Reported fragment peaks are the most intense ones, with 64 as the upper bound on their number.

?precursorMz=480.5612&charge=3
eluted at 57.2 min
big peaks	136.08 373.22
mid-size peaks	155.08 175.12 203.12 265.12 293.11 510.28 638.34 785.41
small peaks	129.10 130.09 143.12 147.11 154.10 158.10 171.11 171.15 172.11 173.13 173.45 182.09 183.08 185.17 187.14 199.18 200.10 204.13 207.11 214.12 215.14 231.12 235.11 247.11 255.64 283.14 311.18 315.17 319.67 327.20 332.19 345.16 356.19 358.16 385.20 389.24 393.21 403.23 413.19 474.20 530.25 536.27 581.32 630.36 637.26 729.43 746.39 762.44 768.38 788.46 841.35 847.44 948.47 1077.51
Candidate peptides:
1. QAYEYFGAHPTR (99%)
Molecular formula: C66H90N18O19 | Calculated monoisotopic mass: 1438.6630 Da | Mass error: -0.8 ppm | Measured neutral mass: 1438.662 Da
Peak labels: 175.12 (y1+) | 373.22 (y3+) | 510.28 (y4+) | 255.64 (y4++) | 581.32 (y5+) | 638.34 (y6+) | 319.67 (y6++) | 785.41 (y7+) | 393.21 (y7++) | 948.47 (y8+) | 1077.51 (y9+) | 200.10 (b2+) | 356.19 (y3-NH3+) | 768.38 (y7-NH3+) | 530.25 (y9-H2O++) | 182.09 (b2-H2O+) | 183.08 (b2-NH3+) | 345.16 (b3-H2O+) | 474.20 (b4-H2O+) | 637.26 (b5-H2O+) | 841.35 (b7-H2O+) | 172.11 (a2+) | 207.11 (int. AY-CO) | 235.11 (int. AY) | 265.12 (int. YE-CO) | 293.11 (int. YE) | 413.19 (int. FGAH) | 136.08 (immonium Y)

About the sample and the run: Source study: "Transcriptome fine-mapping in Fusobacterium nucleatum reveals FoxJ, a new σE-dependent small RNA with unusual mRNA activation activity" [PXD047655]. This sample is of Fusobacterium nucleatum subsp. nucleatum ATCC 23726 origin. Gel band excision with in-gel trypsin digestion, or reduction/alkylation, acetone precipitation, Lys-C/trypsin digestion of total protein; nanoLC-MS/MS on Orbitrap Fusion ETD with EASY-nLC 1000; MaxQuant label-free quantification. Recorded for this sample: strain: ATCC 23726; material: cells; genome: NZ_CP028109.1. The protease used was trypsin. Instrument: Orbitrap Fusion, HCD.